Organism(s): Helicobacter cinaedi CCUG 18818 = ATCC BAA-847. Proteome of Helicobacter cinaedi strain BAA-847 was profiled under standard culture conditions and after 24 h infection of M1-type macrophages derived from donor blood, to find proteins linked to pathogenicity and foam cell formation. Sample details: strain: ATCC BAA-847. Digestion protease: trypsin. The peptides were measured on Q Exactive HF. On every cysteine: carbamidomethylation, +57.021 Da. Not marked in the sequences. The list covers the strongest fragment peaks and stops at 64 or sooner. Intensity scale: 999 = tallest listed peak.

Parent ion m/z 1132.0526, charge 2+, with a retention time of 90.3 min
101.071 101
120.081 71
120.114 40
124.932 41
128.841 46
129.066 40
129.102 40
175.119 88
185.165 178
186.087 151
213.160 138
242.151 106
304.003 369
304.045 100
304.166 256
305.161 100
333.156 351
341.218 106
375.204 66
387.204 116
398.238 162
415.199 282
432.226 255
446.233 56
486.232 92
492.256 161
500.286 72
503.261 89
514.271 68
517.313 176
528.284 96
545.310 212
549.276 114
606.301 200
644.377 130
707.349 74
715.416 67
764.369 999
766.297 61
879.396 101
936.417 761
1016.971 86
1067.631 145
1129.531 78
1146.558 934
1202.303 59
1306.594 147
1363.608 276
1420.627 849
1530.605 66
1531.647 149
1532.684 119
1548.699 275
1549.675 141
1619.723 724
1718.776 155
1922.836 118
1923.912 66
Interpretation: VIQGFVAQGGCPIGN[+0.9840]GTGGPGYR, secure, 99%
Chemical formula: C98H151N29O31S; Theoretical neutral mass: 2262.0852 Da; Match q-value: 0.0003; From protein: Peptidyl-prolyl cis-trans isomerase (ppiA, A0AAI8MP42); Species: Helicobacter cinaedi
Identified fragments:
  101.071 imm Q
  120.081 imm F
  175.119 y1
  185.165 a2
  186.087 internal QG
  213.160 b2
  242.151 internal IQ
  304.166 internal GFV
  333.156 internal QGF
  341.218 b3
  375.204 internal GFVA
  398.238 b4
  432.226 internal QGFV
  492.256 y4
  517.313 a5
  528.284 b5-NH3
  545.310 b5
  549.276 y5
  606.301 y6
  644.377 b6
  707.349 y7
  715.416 b7
  764.369 y8
  879.396 y9
  936.417 y10
  1016.971 y21-H2O^2+
  1129.531 y12-NH3
  1146.558 y12
  1306.594 y13
  1363.608 y14
  1420.627 y15
  1531.647 y16-NH3
  1548.699 y16
  1619.723 y17
  1718.776 y18